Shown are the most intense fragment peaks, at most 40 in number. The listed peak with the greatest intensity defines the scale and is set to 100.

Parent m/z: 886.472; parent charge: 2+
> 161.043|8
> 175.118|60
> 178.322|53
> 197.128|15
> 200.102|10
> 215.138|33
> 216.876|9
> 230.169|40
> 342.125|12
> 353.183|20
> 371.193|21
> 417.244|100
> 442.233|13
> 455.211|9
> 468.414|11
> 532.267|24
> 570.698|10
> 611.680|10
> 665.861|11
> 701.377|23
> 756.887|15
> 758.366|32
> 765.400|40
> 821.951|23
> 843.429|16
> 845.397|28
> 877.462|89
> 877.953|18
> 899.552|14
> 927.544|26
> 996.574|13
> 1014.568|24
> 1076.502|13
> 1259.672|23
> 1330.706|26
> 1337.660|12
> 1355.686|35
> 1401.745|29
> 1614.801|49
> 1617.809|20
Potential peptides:
1. ELQAAGK[TMT6plex]SPEDLER - 0.99
Mods: a TMT 6/10/11-plex tag on K7; Formula: C72[13C]4H127N20[15N]O27; Protein match: Glucose-6-phosphate isomerase (GPI, P06744); Residues: 448-461; Precursor neutral mass: 1770.929 Da
Assignments: 175.118 y1, 200.102 internal QA, 215.138 a2, 230.169 cleaved tag, 353.183 b3-18, 371.193 b3, 417.244 y3, 442.233 b4, 455.211 internal PEDL, 532.267 y4, 665.861 y10(2+), 701.377 y11(2+), 756.887 y12-17(2+), 758.366 y6, 765.400 y12(2+), 821.951 y13(2+), 845.397 y7, 877.462 precursor-18(2+), 877.953 precursor-17(2+), 899.552 a7, 927.544 b7, 996.574 b8-18, 1014.568 b8, 1259.672 y9, 1330.706 y10, 1355.686 b11, 1401.745 y11

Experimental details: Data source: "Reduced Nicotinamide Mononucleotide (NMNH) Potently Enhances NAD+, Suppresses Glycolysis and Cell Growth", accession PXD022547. Sample from Homo sapiens. Experimental condition: material: cultured cells. Proteins were subjected to digestion with trypsin. Instrument = Orbitrap Fusion Lumos; fragmentation = HCD.